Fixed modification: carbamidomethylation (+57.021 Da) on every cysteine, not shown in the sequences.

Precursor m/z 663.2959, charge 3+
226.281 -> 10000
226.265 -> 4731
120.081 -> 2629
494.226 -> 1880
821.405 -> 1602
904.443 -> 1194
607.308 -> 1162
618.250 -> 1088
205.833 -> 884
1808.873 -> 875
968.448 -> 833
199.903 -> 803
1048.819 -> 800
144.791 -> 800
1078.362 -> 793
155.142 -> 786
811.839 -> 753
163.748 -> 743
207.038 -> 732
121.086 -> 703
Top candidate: TDHTYPTGFM(ox)DVISMEK 90%
Modifications: oxidation on M10 | Precursor error: -2.2 ppm | Explained intensity: 33% | Bonds covered: 5 of 16 | Protein: 40S ribosomal protein S4 (CHLRE_06g308250v5, A8IMP6) | Protein's organism: Chlamydomonas reinhardtii | Neutral mass: 1986.866 Da | Residues whose order the peaks leave open: T1-Y5, P6-F9, D11-V12, S14-K17
Fragment matches:
226.281 -> 10000 ?
226.265 -> 4731 ?
120.081 -> 2629 F immonium
494.226 -> 1880 y4
821.405 -> 1602 y7
904.443 -> 1194 y8-CH4SO
607.308 -> 1162 y5
618.250 -> 1088 b5
205.833 -> 884 ?
1808.873 -> 875 ?
968.448 -> 833 y8
199.903 -> 803 ?
1048.819 -> 800 ?
144.791 -> 800 ?
1078.362 -> 793 ?
155.142 -> 786 ?
811.839 -> 753 ?
163.748 -> 743 ?
207.038 -> 732 ?
121.086 -> 703 F immonium isotope

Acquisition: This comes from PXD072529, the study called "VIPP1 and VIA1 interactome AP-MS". The study's record names Synechocystis sp. PCC 6803 and Chlamydomonas reinhardtii. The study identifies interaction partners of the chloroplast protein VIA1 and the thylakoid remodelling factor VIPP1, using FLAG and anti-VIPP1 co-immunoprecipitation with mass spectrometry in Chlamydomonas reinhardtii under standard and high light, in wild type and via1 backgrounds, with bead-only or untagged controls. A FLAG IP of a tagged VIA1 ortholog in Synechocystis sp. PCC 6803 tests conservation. Sample conditions: extract: co-immunoprecipitation eluate, in-gel trypsin digest. Proteolysis: trypsin. Method used for fragmentation: HCD.